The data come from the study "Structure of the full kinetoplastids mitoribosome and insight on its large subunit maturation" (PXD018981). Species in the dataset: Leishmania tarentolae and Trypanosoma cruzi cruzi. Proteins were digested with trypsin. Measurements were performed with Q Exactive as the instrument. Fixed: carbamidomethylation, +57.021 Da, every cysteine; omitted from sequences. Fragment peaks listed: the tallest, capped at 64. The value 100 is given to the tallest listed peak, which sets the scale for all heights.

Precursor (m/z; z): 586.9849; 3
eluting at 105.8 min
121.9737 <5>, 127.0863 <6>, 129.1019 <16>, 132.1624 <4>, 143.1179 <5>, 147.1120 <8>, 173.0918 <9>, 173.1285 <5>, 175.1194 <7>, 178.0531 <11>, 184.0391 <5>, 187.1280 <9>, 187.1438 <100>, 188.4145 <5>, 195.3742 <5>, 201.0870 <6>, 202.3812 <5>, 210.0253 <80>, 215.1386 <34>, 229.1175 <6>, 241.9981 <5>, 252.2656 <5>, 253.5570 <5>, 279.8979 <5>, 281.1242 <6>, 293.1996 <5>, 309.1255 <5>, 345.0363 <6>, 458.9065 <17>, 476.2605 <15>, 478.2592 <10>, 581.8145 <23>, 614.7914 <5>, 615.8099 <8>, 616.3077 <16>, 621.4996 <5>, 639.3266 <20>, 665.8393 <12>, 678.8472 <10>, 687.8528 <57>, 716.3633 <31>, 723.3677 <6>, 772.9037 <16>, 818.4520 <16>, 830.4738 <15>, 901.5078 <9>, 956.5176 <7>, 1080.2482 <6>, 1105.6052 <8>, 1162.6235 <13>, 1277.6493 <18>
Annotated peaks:
m/z 147.11: y(1) +K
m/z 830.47: y(7)
m/z 901.51: y(8) +A
m/z 1105.61: y(10) +GF
m/z 1162.62: y(11) +G
m/z 581.81: y(11)++
m/z 1277.65: y(12) +N[+0.9840]
m/z 639.33: y(12)++
m/z 687.85: y(13)++ +P
m/z 716.36: y(14)++ +G
m/z 772.90: y(15)++ +L
m/z 215.14: b(2) +TI
m/z 129.10: y(1)-H2O
m/z 678.85: y(13)-H2O++
m/z 187.14: a(2)
Putative peptide: TILGPN[+0.9840]GGFAGEERLVK (firm)
PTMs: deamidation on N6; Calculated mass: 1757.9312 Da; Precursor mass error: +0.9 ppm; Explained intensity: 53%; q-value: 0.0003; Measured neutral mass: 1757.933 Da